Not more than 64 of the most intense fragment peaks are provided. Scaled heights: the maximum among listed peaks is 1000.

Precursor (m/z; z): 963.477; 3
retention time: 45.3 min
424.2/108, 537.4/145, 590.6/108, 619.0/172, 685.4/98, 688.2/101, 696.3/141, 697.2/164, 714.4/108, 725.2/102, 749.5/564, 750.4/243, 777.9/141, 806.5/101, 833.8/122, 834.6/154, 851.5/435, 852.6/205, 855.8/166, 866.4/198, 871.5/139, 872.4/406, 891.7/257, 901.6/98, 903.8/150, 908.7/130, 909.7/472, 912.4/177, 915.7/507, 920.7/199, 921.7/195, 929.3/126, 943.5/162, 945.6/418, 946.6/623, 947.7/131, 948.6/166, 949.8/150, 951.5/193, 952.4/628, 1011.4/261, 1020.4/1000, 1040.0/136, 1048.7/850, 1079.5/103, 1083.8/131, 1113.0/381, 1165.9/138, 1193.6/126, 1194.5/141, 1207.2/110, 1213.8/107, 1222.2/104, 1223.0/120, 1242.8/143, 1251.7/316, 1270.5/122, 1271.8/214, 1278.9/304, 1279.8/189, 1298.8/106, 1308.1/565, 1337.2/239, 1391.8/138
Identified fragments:
- y12++ or y6-H2O+, 696.3
- y6+, 714.4
- b11++, 749.5
- y13++, 777.9
- y7+ or b6+, 851.5
- b13++, 855.8
- b14++, 912.4
- b15-H2O++, 946.6
- b7+, 948.6
- y18++, 1083.8
- y20++, 1222.2
- y21++, 1278.9
- y12+, 1391.8
Rank 1: [Carbamidomethyl]-FKLNYKPQEEYPDLSKHNNHMAK
Reliability: 0.30
Other candidates: FK[Carbamidomethyl]LNYKPQEEYPDLSKHNNHMAK - 0.25; FKLNYK[Carbamidomethyl]PQEEYPDLSKHNNHMAK - 0.05

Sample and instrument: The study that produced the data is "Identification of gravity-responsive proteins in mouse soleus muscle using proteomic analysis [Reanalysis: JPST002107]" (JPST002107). Sample: Mus musculus. Experimental condition: strain: C57BL/6J; material: soleus muscle; treatment: hypergravity. For digestion, trypsin was used. Instrument: LTQ Orbitrap Elite. MS2 resolution: low (0.5 m/z tolerance).